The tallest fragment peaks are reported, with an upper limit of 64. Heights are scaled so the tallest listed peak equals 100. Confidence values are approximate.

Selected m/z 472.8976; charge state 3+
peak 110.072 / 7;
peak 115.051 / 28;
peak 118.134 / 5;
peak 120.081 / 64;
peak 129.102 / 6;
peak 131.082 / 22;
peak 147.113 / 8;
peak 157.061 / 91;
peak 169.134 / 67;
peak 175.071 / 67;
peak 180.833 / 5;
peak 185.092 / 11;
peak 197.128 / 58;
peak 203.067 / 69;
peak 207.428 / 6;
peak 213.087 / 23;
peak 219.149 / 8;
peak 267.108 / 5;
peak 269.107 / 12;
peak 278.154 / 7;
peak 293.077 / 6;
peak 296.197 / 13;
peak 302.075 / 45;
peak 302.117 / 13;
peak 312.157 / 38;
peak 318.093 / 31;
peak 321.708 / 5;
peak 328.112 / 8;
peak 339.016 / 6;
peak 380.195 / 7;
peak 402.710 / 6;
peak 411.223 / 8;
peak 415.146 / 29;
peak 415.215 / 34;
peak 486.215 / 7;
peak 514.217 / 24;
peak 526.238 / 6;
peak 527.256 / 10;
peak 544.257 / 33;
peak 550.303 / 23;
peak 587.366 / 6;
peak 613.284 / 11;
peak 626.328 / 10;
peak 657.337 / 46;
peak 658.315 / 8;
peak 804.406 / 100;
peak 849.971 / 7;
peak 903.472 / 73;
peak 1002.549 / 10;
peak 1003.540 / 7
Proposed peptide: SDDPVVFLEHMK
Match confidence: very high, 99%
Mods: none | Chemical formula: C63H97N15O20S | Share of listed intensity explained: 75% | Backbone bonds with an ion: 10 of 11 | Protein: Alpha-ketoacid dehydrogenase subunit beta (BSQ49_00270, A0A3S6QLL6) | Protein positions: 164-175 | Observed mass: 1415.671 Da
Assignments: y(6) = 804.406, y(7) = 903.472, b(2) = 203.067, internal-PV-CO = 169.134, a(2) = 175.071, immonium F = 120.081, internal-PV = 197.128, y(5) = 657.337, internal-DPV = 312.157, y(3) = 415.215, y(4) = 544.257, b(3) = 318.093, b(4) = 415.146, b(5) = 514.217, internal-DP = 213.087, y(9)++ = 550.303, internal-PVV = 296.197, internal-HM = 269.107, internal-DP-CO = 185.092, b(6) = 613.284, y(8) = 1002.549, internal-DPVV = 411.223, y(1) = 147.113, internal-DDP = 328.112, immonium H = 110.072, y(2) = 278.154, internal-LEH = 380.195, y(1)-H2O = 129.102, y(4)-H2O = 526.238, y(6)++ = 402.710, internal-EH = 267.108

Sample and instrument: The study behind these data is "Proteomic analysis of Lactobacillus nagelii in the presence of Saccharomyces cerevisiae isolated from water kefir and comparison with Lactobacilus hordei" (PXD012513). Experimental condition: organism: Liquorilactobacillus hordei; strain: TMW 1.1822; material: whole culture cells; treatment: none (single culture); time: 10 hour; medium: water kefir medium. Enzyme: trypsin. How were the spectra acquired? On Q Exactive HF, using HCD.